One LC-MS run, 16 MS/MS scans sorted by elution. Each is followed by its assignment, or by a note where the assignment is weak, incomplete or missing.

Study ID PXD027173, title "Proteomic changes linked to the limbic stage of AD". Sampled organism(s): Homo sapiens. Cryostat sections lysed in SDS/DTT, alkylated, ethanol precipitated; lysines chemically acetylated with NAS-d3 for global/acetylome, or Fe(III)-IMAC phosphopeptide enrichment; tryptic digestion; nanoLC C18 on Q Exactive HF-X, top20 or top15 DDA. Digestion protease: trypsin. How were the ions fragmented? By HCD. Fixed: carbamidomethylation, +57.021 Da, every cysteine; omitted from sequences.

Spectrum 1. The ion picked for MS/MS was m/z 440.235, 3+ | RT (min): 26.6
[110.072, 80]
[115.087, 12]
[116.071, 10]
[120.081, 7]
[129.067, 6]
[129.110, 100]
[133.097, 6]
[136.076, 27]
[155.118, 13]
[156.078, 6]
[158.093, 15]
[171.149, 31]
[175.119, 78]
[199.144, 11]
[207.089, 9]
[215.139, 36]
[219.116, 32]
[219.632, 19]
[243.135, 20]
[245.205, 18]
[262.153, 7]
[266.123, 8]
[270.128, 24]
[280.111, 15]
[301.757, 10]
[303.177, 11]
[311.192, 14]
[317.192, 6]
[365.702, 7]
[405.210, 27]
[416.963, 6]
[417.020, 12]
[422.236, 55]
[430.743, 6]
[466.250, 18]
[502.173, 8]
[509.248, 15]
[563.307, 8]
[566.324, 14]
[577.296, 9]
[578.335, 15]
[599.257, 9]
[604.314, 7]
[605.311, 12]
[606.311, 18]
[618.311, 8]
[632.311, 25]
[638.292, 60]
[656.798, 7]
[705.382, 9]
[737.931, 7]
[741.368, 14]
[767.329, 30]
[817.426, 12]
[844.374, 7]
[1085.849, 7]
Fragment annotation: no assignments
Candidate: unassigned

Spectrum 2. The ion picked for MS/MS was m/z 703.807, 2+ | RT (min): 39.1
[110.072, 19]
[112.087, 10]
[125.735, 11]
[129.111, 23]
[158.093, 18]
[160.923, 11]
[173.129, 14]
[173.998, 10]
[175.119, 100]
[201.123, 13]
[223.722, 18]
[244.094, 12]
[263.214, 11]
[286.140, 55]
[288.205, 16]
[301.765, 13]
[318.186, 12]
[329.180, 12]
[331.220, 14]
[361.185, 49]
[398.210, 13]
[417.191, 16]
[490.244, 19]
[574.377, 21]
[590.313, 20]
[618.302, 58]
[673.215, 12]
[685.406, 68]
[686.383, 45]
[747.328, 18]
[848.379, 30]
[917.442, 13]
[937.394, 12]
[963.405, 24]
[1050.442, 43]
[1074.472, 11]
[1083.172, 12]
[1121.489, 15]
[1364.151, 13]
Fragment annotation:
| m/z | ion |
|---|---|
| 175.119 | y1+ |
| 361.185 | y3+ |
| 747.328 | y7+ |
| 848.379 | y8+ |
| 963.405 | y9+ |
| 1050.442 | y10+ |
| 286.140 | b3+ |
| 158.093 | y1-NH3+ |
| 244.094 | internal-GDA |
| 112.087 | Imm-R-NH3 |
Candidate: LGDASDTEAADGER - almost certain
Formula: C54H87N17O27
Matched intensity: 40%
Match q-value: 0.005

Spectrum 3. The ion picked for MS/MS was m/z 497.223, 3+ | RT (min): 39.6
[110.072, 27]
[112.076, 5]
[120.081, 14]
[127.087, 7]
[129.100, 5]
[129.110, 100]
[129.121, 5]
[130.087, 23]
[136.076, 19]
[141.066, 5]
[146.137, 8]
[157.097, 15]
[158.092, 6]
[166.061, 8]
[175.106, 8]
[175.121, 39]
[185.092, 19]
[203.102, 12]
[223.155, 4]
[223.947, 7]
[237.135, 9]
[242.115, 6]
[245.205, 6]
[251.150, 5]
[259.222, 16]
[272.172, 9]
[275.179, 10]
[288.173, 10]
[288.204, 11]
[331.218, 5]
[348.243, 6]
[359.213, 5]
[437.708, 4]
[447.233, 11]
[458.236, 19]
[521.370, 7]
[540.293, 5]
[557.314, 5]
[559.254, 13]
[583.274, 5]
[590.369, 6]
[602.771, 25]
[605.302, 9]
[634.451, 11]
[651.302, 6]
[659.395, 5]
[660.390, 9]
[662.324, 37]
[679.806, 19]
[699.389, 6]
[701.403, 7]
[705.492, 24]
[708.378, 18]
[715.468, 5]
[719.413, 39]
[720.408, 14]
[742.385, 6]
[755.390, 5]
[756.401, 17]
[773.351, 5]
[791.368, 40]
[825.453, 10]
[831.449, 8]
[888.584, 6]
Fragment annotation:
| m/z | ion |
|---|---|
| 175.121 | y1+ |
| 331.218 | y2+ |
| 557.314 | y4+ |
| 437.708 | y7++ |
| 559.254 | y10++ |
| 602.771 | y11++ |
| 651.302 | y12++ |
| 679.806 | y13++ |
| 158.092 | y1-NH3+ |
| 540.293 | y4-NH3+ |
Candidate: MGPSGGEGMEPERR - almost certain
Formula: C58H96N20O22S2
Matched intensity: 15%
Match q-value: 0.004

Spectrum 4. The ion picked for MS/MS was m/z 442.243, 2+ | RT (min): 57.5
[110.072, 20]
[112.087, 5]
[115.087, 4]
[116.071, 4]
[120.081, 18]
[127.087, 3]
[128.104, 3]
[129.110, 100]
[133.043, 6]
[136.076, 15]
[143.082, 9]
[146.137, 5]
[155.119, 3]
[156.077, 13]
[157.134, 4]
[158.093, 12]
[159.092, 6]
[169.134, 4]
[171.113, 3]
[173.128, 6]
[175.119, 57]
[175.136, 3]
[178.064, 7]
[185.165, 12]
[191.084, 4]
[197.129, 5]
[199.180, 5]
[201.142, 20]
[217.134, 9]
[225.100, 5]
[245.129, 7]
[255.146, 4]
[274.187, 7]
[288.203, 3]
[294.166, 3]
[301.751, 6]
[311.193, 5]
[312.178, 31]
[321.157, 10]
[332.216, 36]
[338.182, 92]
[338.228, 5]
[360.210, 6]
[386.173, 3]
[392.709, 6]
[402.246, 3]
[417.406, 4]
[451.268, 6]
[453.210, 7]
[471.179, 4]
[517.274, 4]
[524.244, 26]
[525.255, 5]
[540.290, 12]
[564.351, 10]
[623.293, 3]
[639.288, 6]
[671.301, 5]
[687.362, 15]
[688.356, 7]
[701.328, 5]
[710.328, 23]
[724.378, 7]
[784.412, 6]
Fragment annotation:
| m/z | ion |
|---|---|
| 175.119 | y1+ |
| 312.178 | y2+ |
| 540.290 | y4+ |
| 687.362 | y5+ |
| 784.412 | y6+ |
| 392.709 | y6++ |
| 197.129 | b2+ |
| 158.093 | y1-NH3+ |
| 294.166 | y2-H2O+ |
| 169.134 | a2+ |
| 110.072 | Imm-H |
| 112.087 | Imm-R-NH3 |
| 120.081 | Imm-F |
Candidate: VPFLDHR - more likely than not

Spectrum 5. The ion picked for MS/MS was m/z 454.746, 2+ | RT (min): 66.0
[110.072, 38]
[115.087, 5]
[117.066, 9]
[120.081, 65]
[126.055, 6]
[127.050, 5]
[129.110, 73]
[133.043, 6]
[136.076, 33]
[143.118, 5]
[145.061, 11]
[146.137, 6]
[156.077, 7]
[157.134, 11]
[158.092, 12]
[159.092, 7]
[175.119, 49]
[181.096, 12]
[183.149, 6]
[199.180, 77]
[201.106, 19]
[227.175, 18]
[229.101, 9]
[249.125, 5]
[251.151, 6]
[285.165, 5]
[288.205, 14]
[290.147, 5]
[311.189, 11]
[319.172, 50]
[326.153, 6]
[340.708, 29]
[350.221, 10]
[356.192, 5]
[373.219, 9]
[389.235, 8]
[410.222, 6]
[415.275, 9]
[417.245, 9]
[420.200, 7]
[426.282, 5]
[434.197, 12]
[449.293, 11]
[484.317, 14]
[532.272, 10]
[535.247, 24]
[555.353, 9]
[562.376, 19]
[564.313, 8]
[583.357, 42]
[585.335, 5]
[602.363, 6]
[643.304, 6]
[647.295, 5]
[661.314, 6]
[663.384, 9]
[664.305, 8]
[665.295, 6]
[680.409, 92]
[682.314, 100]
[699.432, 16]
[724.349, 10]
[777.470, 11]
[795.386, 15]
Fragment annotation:
| m/z | ion |
|---|---|
| 175.119 | y1+ |
| 319.172 | y3+ |
| 434.197 | y4+ |
| 535.247 | y5+ |
| 682.314 | y6+ |
| 227.175 | b2+ |
| 158.092 | y1-NH3+ |
| 664.305 | y6-H2O+ |
| 665.295 | y6-NH3+ |
| 199.180 | a2+ |
| 120.081 | Imm-F |
Candidate: LIFTDGSR - highly likely
Formula: C40H65N11O13
Matched intensity: 37%
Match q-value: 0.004

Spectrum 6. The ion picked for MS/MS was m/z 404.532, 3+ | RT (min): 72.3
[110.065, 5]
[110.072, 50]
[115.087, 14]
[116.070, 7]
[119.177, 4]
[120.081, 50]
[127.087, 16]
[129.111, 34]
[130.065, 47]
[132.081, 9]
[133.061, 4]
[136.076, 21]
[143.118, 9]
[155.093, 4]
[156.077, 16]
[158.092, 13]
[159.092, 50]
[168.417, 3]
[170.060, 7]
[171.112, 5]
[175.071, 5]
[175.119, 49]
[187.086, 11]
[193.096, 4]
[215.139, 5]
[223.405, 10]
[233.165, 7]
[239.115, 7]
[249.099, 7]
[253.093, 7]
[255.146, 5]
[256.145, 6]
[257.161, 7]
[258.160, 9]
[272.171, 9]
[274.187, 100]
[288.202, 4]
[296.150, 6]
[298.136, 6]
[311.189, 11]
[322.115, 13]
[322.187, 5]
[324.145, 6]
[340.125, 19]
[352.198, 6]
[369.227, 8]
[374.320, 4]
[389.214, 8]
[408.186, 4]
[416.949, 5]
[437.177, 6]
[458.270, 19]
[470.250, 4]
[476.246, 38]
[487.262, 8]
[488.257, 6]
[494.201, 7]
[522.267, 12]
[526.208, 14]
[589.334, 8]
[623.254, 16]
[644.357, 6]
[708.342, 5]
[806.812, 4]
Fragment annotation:
| m/z | ion |
|---|---|
| 175.119 | y1+ |
| 274.187 | y2+ |
| 389.214 | y3+ |
| 476.246 | y4+ |
| 589.334 | y5+ |
| 340.125 | b3+ |
| 526.208 | b4+ |
| 623.254 | b5+ |
| 158.092 | y1-NH3+ |
| 257.161 | y2-NH3+ |
| 322.115 | b3-H2O+ |
| 175.071 | a2+ |
| 253.093 | internal-DH |
| 296.150 | internal-HW-CO |
| 324.145 | internal-HW |
| 110.072 | Imm-H |
| 159.092 | Imm-W |
Candidate: SDHWPLSDVR - almost certain
Formula: C53H78N16O17
Matched intensity: 47%
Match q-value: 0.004

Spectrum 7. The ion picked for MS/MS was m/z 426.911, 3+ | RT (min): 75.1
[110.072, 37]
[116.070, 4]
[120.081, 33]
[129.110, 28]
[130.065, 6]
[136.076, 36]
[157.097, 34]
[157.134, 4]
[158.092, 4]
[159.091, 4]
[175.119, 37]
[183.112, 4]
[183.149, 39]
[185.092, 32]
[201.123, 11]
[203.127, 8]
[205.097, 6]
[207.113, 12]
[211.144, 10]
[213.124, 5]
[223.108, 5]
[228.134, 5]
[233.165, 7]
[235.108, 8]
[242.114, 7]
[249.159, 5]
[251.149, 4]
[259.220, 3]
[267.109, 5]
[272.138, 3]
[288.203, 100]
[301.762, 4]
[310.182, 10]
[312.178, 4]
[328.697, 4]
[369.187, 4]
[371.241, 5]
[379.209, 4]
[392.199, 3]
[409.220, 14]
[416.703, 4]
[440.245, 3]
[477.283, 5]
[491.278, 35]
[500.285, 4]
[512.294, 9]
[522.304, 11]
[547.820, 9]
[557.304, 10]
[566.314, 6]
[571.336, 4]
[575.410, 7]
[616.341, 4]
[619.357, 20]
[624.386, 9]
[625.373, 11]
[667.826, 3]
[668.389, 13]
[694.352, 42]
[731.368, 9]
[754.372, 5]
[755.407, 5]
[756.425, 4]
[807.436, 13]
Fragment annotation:
| m/z | ion |
|---|---|
| 175.119 | y1+ |
| 288.203 | y2+ |
| 500.285 | y4+ |
| 328.697 | y5++ |
| 491.278 | y8++ |
| 547.820 | y9++ |
| 185.092 | b2+ |
| 158.092 | y1-NH3+ |
| 157.097 | a2+ |
| 369.187 | internal-DRP |
| 694.352 | internal-PIDRPD |
Candidate: SPLPIDRPDLR - highly likely
Formula: C56H95N17O17
Matched intensity: 38%
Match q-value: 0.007

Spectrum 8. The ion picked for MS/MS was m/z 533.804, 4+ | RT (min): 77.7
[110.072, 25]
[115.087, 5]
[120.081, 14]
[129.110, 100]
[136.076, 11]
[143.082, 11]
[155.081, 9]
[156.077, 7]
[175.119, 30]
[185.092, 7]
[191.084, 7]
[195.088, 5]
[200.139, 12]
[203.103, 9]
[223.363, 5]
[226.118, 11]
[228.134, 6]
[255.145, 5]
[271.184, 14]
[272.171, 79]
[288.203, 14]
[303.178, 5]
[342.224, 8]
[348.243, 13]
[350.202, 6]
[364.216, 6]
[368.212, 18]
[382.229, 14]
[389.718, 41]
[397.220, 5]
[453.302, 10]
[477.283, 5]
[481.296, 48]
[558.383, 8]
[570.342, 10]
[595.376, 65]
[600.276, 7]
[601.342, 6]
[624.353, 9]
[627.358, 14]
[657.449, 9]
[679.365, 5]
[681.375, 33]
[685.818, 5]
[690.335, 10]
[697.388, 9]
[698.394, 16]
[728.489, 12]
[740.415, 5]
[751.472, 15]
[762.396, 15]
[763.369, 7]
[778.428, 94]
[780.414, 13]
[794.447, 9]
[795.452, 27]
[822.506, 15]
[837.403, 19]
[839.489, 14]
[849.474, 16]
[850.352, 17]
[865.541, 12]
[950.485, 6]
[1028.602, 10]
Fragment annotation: no assignments
Candidate: no confident match

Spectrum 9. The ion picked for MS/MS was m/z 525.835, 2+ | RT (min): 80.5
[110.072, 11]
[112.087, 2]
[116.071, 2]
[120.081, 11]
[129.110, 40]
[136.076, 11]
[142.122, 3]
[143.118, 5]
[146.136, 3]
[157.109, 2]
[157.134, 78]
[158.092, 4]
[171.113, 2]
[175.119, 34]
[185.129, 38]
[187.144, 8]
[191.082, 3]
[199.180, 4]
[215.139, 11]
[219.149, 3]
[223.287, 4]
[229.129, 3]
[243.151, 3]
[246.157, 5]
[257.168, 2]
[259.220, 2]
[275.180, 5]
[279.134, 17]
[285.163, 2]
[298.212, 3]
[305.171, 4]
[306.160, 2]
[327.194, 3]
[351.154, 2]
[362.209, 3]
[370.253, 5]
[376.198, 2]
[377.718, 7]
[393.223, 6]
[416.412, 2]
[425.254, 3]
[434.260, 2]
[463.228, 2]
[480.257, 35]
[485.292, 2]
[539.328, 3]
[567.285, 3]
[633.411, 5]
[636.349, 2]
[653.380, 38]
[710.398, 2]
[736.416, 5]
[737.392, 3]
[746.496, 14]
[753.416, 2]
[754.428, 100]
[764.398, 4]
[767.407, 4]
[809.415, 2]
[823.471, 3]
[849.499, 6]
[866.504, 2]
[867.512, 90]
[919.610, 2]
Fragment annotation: no assignments
Candidate: not identified

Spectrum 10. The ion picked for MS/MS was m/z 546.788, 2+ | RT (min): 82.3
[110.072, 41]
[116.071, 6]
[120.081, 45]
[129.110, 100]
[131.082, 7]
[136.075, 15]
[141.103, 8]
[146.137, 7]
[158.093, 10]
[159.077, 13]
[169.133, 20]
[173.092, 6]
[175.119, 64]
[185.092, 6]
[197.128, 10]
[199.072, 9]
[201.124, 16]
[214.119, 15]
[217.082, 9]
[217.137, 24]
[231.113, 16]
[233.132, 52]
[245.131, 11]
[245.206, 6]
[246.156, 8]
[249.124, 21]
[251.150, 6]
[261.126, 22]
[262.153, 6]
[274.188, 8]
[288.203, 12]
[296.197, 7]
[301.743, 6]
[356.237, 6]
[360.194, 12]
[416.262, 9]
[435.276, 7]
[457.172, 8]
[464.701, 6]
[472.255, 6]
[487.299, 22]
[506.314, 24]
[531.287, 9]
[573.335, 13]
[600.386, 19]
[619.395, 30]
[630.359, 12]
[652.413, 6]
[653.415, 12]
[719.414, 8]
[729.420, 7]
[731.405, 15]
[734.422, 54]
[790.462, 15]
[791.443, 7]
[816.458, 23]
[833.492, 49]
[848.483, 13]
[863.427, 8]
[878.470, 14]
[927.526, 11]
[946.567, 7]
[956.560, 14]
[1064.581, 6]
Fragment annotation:
| m/z | ion |
|---|---|
| 175.119 | y1+ |
| 246.156 | y2+ |
| 487.299 | y4+ |
| 600.386 | y5+ |
| 729.420 | y6+ |
| 816.458 | y7+ |
| 158.093 | y1-NH3+ |
| 249.124 | a2+ |
| 120.081 | Imm-F |
Candidate: EFSEIQLAR - highly likely
Formula: C48H77N13O16
Matched intensity: 21%
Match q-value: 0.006
Probable co-eluting peptide: VNFTVDQIR (2+, m/z 546.30): b2+ 214.119, y2+ 288.203, y3+ 416.262, y4+ 531.287, y5+ 630.359, y6+ 731.405, y7+ 878.470

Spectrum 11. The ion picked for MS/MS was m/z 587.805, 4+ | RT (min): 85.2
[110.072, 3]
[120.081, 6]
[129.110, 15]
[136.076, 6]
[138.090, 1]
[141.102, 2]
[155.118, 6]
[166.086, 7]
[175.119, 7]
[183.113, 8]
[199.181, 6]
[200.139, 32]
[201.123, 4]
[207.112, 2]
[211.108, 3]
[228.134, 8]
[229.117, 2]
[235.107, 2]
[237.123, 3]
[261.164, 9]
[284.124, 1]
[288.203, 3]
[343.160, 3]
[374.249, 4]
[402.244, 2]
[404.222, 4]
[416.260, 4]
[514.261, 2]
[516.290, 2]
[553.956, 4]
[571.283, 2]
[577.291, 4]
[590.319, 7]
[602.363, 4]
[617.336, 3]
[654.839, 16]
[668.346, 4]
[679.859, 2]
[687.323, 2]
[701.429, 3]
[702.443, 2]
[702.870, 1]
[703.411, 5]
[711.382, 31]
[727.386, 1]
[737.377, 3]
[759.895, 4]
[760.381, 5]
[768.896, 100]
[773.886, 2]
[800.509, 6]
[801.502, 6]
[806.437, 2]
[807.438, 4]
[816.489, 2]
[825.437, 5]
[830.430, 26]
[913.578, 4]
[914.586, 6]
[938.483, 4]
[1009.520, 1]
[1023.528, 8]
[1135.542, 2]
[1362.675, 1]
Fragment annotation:
| m/z | ion |
|---|---|
| 175.119 | y1+ |
| 288.203 | y2+ |
| 602.363 | y6+ |
| 703.411 | y7+ |
| 816.489 | y8+ |
| 199.181 | a2+ |
| 110.072 | Imm-H |
| 136.076 | Imm-Y |
Candidate: LLYAVNTHCHADHITGSGLLR - highly likely
Formula: C102H162N32O30S
Matched intensity: 8%
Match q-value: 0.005

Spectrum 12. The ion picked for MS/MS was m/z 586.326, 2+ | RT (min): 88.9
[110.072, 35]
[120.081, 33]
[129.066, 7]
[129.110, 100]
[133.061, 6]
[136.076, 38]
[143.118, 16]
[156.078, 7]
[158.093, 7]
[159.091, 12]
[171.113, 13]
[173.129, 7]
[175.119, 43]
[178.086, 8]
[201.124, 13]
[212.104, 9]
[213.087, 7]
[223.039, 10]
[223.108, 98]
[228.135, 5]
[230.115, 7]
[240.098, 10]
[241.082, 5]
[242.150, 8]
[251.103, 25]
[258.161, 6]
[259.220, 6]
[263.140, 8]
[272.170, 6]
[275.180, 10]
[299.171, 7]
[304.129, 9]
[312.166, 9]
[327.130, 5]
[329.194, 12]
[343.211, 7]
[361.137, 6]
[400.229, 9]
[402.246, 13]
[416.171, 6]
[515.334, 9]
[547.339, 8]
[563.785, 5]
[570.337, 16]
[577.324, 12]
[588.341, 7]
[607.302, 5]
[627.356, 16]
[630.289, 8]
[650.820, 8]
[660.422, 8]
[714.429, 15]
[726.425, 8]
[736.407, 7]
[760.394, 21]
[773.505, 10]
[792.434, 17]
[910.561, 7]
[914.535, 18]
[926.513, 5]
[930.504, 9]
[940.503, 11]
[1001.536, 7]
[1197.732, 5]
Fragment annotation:
| m/z | ion |
|---|---|
| 175.119 | y1+ |
| 402.246 | y3+ |
| 515.334 | y4+ |
| 714.429 | y6+ |
| 914.535 | y8+ |
| 158.093 | y1-NH3+ |
| 240.098 | b2-H2O+ |
| 241.082 | b2-NH3+ |
| 327.130 | b3-H2O+ |
| 230.115 | a2+ |
| 577.324 | prec-H2O++ |
Candidate: QESLQAILNR - highly likely
Formula: C49H86N16O17
Matched intensity: 16%
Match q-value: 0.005

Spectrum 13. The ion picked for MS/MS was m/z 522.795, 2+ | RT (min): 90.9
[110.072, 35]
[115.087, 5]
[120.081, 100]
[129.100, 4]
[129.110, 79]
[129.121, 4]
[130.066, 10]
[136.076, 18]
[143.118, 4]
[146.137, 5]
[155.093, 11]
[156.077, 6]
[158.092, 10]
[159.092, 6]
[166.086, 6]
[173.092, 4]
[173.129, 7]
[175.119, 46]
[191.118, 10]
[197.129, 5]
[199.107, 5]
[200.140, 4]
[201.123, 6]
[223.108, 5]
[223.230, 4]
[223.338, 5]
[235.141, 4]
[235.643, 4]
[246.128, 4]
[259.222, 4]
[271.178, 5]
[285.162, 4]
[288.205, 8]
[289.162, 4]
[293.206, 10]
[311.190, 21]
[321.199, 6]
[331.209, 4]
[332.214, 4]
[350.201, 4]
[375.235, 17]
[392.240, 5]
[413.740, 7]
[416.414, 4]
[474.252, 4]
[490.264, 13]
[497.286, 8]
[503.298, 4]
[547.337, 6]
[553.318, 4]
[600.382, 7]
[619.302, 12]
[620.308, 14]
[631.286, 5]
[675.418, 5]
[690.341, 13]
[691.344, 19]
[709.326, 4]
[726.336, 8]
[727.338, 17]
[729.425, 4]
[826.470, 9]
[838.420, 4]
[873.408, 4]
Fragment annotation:
| m/z | ion |
|---|---|
| 175.119 | y1+ |
| 288.205 | y2+ |
| 600.382 | y5+ |
| 729.425 | y6+ |
| 826.470 | y7+ |
| 413.740 | y7++ |
| 158.092 | y1-NH3+ |
| 271.178 | y2-NH3+ |
| 191.118 | a2+ |
| 120.081 | Imm-F |
Candidate: AFPEQALLR - more likely than not

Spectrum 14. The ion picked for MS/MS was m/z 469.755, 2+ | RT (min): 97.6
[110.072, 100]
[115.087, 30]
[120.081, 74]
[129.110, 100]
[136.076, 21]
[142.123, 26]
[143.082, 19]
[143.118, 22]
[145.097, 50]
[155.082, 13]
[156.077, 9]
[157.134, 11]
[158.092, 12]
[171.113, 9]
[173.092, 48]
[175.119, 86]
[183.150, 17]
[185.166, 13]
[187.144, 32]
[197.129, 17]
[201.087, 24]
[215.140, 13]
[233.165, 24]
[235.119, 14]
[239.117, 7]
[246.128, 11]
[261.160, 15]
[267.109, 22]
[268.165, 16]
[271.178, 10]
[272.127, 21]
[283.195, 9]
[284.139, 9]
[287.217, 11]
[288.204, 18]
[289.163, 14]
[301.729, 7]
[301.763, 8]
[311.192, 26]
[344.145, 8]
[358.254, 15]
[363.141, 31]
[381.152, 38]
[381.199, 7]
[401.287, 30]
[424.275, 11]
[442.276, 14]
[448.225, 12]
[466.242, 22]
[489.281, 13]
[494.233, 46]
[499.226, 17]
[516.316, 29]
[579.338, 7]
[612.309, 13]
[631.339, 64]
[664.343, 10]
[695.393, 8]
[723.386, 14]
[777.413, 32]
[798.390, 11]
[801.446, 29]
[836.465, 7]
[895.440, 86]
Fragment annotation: no assignments
Candidate: unknown

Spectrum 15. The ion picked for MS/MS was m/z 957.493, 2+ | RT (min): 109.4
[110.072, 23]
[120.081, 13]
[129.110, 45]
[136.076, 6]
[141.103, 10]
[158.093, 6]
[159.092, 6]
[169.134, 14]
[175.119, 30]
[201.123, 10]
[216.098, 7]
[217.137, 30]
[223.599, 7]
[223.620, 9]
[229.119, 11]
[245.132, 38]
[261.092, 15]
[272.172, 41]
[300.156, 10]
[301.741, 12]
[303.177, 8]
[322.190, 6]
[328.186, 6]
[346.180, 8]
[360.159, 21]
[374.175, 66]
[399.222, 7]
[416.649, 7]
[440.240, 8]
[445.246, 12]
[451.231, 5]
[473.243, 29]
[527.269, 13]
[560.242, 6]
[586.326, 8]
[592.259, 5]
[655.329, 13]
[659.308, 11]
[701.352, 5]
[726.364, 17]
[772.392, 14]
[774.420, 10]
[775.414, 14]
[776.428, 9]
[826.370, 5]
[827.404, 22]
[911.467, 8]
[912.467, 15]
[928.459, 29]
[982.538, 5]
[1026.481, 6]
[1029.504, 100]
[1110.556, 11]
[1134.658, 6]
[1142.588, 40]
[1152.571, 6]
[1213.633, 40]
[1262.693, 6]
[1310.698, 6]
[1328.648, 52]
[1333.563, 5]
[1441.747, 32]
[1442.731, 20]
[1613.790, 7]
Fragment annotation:
| m/z | ion |
|---|---|
| 175.119 | y1+ |
| 303.177 | y2+ |
| 440.240 | y3+ |
| 527.269 | y4+ |
| 655.329 | y5+ |
| 726.364 | y6+ |
| 827.404 | y7+ |
| 928.459 | y8+ |
| 1029.504 | y9+ |
| 1142.588 | y10+ |
| 1213.633 | y11+ |
| 1328.648 | y12+ |
| 1441.747 | y13+ |
| 245.132 | b2+ |
| 374.175 | b3+ |
| 473.243 | b4+ |
| 586.326 | b5+ |
| 701.352 | b6+ |
| 772.392 | b7+ |
| 158.093 | y1-NH3+ |
| 217.137 | a2+ |
| 346.180 | a3+ |
| 445.246 | a4+ |
| 201.123 | internal-EV-CO |
| 216.098 | internal-QS |
| 229.119 | internal-EV |
| 261.092 | internal-ME |
| 300.156 | internal-IDA |
| 328.186 | internal-VID |
| 360.159 | internal-MEV |
| 399.222 | internal-VIDA |
| 110.072 | Imm-H |
Candidate: IMEVIDAITTTAQSHQR - almost certain
Formula: C80H136N24O28S
Matched intensity: 68%
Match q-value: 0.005

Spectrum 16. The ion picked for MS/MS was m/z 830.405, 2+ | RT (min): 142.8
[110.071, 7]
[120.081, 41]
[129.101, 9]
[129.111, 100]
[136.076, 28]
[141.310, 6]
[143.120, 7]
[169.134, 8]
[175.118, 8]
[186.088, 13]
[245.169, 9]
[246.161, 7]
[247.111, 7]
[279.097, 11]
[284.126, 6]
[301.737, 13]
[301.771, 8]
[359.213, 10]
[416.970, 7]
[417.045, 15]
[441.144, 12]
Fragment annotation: no assignments
Candidate: none found